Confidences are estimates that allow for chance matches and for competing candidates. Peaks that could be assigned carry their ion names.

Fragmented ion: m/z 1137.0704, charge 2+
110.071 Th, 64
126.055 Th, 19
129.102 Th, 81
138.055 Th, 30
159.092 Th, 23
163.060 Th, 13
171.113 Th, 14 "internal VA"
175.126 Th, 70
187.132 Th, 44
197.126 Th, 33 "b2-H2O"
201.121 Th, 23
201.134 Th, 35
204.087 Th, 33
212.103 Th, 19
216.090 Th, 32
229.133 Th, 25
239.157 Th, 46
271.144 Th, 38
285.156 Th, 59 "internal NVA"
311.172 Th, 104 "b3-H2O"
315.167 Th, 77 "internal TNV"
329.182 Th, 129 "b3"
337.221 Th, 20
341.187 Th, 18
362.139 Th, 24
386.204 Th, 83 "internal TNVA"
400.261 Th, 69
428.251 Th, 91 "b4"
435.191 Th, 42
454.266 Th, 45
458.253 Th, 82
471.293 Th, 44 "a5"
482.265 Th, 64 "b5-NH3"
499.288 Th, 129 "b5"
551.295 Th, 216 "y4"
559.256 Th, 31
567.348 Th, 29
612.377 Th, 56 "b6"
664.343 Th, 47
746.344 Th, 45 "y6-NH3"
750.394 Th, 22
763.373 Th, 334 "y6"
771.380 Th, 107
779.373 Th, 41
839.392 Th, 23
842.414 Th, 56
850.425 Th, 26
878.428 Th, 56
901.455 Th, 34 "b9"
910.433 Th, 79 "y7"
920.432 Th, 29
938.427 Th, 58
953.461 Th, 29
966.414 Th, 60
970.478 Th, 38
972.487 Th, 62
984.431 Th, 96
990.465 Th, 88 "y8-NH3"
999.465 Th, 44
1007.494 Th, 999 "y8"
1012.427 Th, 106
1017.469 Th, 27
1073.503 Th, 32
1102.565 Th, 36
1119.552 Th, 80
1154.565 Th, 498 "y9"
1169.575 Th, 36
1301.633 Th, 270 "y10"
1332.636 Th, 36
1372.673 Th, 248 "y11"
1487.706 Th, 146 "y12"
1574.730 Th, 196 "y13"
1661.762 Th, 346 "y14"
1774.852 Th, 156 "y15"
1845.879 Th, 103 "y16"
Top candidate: LTNVALSSDAFFPFPDNVYR (confidence 0.99)
Molecular formula: C106H153N25O31; Intensity explained: 69%

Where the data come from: The protease used was trypsin.